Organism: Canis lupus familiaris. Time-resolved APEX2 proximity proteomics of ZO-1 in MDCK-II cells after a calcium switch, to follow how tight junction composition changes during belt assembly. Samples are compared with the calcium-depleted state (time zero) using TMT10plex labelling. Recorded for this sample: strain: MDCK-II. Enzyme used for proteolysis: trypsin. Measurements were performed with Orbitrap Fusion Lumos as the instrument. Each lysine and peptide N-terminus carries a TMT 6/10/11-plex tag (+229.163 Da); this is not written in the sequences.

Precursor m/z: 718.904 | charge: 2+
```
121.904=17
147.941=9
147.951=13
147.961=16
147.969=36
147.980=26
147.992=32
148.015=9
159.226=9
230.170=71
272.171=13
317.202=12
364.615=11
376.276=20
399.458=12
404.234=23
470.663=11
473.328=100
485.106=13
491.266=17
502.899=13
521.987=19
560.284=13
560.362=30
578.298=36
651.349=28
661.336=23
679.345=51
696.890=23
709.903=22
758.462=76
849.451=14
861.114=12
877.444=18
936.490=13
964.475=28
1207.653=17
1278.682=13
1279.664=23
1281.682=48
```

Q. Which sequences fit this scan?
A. SSSSTPTSPK [high]

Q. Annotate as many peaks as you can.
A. 473.33 -> y2, 758.46 -> y5, 230.17 -> intact tag, 679.35 -> b5, 578.30 -> b4, 560.36 -> y3, 651.35 -> a5, 964.48 -> b8, 404.23 -> b2, 661.34 -> b5-H2O, 709.90 -> parent-H2O++, 376.28 -> y1, 877.44 -> b7, 491.27 -> b3, 849.45 -> a7, 560.28 -> b4-H2O, 317.20 -> b1